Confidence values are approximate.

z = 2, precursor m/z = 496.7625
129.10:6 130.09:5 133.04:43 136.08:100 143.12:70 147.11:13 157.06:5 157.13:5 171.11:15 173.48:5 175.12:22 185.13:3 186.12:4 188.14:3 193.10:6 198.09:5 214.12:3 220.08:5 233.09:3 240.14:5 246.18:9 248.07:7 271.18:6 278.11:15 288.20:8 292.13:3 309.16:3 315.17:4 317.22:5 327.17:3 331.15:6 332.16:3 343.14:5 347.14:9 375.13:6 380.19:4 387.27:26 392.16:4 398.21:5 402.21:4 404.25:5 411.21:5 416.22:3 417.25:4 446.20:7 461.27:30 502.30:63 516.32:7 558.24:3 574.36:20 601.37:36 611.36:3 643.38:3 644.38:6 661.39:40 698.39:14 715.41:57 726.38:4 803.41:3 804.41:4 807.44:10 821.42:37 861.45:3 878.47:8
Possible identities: {"GGYNVDVLR": "firm"}
PTMs: none; Molecular formula: C43H69N13O14; Explained intensity: 45%; Bonds covered: 7 of 8; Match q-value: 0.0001; Residues whose order the peaks leave open: none
Ion assignments: 136.08 (immonium Y); 175.12 (y1); 186.12 (internal NV-CO); 214.12 (internal NV); 271.18 (y2-NH3); 278.11 (b3); 288.20 (y2); 375.13 (b4-NH3); 387.27 (y3); 392.16 (b4); 502.30 (y4); 601.37 (y5); 698.39 (y6-NH3); 715.41 (y6); 861.45 (y7-NH3); 878.47 (y7)
Probably co-isolated: GLC[Carbamidomethyl]SLGSAVK, charge 2, m/z 496.27; its peaks: 147.11 (y1); 171.11 (b2); 246.18 (y2); 317.22 (y3); 331.15 (b3); 404.25 (y4); 461.27 (y5); 574.36 (y6); 661.39 (y7); 821.42 (y8)

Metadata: The sample was sourced from Nitratidesulfovibrio vulgaris str. Hildenborough. Proteins were proteolysed with trypsin. Instrument used: Orbitrap Fusion. Fragmentation used: HCD.